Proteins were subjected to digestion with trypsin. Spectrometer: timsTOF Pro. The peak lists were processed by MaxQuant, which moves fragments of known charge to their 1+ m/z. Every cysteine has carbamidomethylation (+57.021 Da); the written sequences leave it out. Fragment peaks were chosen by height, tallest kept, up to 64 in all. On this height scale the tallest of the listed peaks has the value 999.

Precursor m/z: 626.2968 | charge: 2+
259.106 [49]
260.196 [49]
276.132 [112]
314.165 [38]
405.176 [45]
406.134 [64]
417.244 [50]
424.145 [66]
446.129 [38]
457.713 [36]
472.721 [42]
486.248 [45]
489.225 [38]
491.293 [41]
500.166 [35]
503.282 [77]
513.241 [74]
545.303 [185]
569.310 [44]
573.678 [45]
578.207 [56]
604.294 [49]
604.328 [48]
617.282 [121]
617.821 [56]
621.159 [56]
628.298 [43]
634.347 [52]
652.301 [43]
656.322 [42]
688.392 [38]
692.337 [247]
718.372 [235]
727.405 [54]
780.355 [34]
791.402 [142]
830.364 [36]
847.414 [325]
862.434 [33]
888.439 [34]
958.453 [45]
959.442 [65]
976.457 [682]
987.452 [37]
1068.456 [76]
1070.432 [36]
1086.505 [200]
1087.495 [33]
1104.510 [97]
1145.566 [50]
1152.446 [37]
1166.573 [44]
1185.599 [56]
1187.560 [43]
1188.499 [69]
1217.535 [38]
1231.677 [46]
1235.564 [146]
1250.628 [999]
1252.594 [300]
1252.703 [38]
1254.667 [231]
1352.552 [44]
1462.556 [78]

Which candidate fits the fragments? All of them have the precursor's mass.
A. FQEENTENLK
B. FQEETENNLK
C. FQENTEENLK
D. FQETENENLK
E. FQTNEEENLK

Choice A, FQEENTENLK. b and y ions matched to peaks: 9 for A, 7 for B, 7 for C, 7 for D and 5 for E.

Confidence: 0.99
Annotated peaks:
- b2-NH3, 259.106
- y2, 260.196
- b2, 276.132
- b3, 405.176
- y4, 503.282
- y5, 604.328
- y6, 718.372
- y7, 847.414
- y8-H2O, 958.453
- y8, 976.457
- y9-H2O, 1086.505
- y9-NH3, 1087.495
- y9, 1104.510